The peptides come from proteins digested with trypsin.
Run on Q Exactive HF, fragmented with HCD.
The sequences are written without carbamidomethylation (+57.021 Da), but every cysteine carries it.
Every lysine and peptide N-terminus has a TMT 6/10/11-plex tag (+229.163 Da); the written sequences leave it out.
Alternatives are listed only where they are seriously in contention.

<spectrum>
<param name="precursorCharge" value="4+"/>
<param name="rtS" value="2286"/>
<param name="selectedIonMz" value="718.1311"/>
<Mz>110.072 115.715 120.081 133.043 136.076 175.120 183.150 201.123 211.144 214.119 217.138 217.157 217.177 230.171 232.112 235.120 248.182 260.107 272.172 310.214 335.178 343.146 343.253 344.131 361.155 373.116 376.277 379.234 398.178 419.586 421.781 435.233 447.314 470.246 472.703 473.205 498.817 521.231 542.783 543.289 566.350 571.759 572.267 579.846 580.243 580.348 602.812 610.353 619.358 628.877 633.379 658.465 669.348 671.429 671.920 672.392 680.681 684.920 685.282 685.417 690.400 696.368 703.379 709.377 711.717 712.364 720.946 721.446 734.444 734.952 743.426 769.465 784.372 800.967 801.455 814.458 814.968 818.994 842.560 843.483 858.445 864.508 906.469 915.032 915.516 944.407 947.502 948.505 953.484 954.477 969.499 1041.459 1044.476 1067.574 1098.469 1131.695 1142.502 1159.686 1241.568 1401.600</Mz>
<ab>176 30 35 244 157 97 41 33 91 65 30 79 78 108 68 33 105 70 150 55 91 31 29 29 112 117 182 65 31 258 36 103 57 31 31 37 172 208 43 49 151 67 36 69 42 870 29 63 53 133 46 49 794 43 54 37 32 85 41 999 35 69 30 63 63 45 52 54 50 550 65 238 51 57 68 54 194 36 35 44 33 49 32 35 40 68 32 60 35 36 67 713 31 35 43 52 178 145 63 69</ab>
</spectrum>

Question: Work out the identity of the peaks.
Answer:
y1	175.120
y2	272.172
y3	435.233
y5	669.348
y5^2	335.178
y6	784.372
y7	944.407
y7^2	472.703
y8	1041.459
y8^2	521.231
y9	1142.502
y9^2	571.759
y10	1241.568
y11	1401.600
b2	658.465
b4	842.560
b4^2	421.781
b6^2	498.817
b7	1159.686
b7^2	580.348
b8^2	628.877
b9^2	685.417
b10^2	734.952
b11^2	814.968
b12^2	864.508
b13^2	915.032
a7	1131.695
int PL-28	183.150
int VT	201.123
int PL	211.144
int VC-28	232.112
int PH	235.120
int VC	260.107
int PLV	310.214
int CVT-18	343.146
int CVT	361.155
int PCD	373.116
int PLVC	470.246
imm. H	110.072
imm. C(cam)	133.043
imm. Y	136.076
tag ion	230.171

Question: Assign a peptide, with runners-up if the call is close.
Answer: KAPSPGYPLVCVTPCDPHYPR (prob. 0.99)

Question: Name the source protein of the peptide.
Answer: Extracellular matrix organizing protein FRAS1 (Fras1, A0A8I6AIZ0), residues 3190 to 3210 (other genes whose proteins hold it: 1).

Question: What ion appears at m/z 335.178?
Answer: The ion at m/z 335.178 is y5^2, corresponding to the last 5 residues (PHYPR), charge 2+.

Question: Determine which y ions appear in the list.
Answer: y1, y2, y3, y5, y6, y7, y8, y9, y10 and y11.

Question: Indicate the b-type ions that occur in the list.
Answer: b2, b4, b6, b7, b8, b9, b10, b11, b12 and b13.